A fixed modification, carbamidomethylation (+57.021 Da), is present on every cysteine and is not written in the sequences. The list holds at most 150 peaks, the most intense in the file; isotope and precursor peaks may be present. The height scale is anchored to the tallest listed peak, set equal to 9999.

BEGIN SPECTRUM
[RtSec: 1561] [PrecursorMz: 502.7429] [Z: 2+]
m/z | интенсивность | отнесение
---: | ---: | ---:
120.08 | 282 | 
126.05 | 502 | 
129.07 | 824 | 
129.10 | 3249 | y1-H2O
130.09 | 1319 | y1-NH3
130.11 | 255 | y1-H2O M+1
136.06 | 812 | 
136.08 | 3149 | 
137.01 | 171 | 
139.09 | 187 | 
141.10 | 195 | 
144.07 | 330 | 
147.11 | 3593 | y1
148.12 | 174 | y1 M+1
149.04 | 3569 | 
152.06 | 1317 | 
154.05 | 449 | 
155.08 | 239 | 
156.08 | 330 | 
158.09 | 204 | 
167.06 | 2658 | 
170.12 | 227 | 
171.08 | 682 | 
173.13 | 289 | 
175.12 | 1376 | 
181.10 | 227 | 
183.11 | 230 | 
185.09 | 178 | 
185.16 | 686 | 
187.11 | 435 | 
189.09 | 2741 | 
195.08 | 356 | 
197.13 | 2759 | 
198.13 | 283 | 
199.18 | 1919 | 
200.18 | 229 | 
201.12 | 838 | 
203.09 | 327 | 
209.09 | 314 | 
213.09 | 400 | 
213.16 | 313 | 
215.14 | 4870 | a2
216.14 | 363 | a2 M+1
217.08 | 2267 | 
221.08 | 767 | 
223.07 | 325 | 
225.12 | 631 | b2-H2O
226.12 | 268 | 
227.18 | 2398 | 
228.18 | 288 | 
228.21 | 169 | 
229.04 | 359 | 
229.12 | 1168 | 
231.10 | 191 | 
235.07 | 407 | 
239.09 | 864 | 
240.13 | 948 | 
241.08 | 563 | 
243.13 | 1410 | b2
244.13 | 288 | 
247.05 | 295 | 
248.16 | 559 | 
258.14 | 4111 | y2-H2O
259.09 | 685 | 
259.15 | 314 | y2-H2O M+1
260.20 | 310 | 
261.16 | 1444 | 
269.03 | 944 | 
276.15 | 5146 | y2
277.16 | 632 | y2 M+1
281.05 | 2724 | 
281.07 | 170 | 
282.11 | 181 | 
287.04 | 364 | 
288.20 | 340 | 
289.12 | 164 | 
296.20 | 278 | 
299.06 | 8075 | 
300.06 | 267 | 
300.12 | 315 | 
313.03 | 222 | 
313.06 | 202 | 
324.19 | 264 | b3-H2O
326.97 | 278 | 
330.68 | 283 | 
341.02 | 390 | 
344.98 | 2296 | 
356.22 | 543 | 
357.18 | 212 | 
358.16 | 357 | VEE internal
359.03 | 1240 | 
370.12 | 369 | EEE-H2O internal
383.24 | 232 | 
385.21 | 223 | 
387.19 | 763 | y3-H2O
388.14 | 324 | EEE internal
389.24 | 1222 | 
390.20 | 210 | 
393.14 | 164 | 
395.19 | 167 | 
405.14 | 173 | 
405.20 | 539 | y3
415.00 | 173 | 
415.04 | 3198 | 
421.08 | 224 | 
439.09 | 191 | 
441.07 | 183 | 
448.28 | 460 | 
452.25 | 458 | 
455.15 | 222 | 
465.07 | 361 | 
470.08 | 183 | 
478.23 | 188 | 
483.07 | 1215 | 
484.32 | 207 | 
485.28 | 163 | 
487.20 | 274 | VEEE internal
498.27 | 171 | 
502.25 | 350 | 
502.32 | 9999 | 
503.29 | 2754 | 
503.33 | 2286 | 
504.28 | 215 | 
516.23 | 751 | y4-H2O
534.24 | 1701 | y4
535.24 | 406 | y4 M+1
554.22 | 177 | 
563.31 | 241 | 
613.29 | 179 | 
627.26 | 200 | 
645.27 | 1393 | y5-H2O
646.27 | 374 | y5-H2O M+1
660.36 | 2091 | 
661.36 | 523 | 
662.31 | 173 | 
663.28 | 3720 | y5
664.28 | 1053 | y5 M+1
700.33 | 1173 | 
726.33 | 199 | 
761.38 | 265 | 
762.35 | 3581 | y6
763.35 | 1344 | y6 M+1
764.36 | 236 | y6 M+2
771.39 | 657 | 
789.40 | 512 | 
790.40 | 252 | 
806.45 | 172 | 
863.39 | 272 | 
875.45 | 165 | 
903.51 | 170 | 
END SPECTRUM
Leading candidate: EIVEEEEK - confident
Modifications: none; Calculated monoisotopic mass: 1003.4710 Da; Precursor mass error: +0.3 ppm; Matched intensity: 31%; Bond coverage: 6 of 7; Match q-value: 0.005; From protein: cGMP-inhibited 3',5'-cyclic phosphodiesterase 3B (PDE3B, Q13370); Organism: Homo sapiens; Neutral mass: 1003.471 Da; Order taken from the database: E1-I2

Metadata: Sample: Homo sapiens. Experimental condition: strain: MOLM-14; material: cells; genotype: NRAS G12C; extract: multiplexed kinase inhibitor bead enrichment. Digestion of the proteins employed trypsin. Mass spectrometer Q Exactive HF, fragmentation HCD.